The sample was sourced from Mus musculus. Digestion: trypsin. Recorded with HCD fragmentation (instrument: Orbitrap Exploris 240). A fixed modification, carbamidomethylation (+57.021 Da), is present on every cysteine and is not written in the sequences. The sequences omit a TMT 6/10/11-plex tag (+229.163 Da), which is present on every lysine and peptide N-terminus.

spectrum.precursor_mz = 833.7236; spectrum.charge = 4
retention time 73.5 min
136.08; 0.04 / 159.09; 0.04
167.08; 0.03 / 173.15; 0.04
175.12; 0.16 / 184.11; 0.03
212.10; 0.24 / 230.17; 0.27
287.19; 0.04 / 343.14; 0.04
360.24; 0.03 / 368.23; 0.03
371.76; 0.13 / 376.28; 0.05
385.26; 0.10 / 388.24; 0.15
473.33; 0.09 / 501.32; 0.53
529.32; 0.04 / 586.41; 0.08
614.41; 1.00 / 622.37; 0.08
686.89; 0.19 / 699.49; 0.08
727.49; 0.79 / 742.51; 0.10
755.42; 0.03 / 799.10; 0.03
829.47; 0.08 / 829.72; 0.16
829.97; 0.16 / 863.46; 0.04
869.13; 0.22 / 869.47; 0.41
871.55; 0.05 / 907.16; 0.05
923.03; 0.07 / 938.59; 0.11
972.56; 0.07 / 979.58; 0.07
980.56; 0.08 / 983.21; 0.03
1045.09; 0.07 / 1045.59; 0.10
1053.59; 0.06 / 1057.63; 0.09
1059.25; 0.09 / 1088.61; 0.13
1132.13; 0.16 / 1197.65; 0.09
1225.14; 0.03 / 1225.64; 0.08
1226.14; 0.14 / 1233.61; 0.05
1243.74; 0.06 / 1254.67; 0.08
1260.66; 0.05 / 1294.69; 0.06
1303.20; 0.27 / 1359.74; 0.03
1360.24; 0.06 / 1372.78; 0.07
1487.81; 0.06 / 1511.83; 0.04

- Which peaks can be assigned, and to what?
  {"y1": 175.12, "y3": 385.26, "y4": 742.51, "y4^2": 371.76, "y5": 871.55, "y6": 1057.63, "y6^2": 529.32, "y8": 1243.74, "y8^2": 622.37, "y9": 1372.78, "y9^2": 686.89, "y12^2": 979.58, "y15^2": 1132.13, "y16^2": 1197.65, "y17^2": 1254.67, "y18^2": 1303.20, "y18^3": 869.13, "y19^2": 1359.74, "b1": 287.19, "b2": 388.24, "b3": 501.32, "b4": 614.41, "b5": 727.49, "b7": 938.59, "b12": 1487.81, "b13^2": 923.03, "b14^2": 980.56, "b20^3": 983.21, "y3-17": 368.23, "y18-17^2": 1294.69, "a2": 360.24, "a3": 473.33, "a4": 586.41, "a5": 699.49, "parent-17^4": 829.47, "int(PN-28)": 184.11, "int(PN)": 212.10, "int(PNM)": 343.14, "W immonium": 159.09, "cleaved tag": 230.17, "parent-17^4 M+1": 829.72, "parent-17^4 M+2": 829.97, "y18^3 M+1": 869.47, "y19^2 M+1": 1360.24}

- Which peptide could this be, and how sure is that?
  GTILLPNMSSMLKDESVWEKPLR
How sure: 0.99

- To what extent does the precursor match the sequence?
  The theoretical m/z is 833.7236, which gives an error of 0.0 ppm.

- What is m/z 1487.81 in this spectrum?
  m/z 1487.81 is b12: the first 12 residues (GTILLPNMSSML), charge 1+.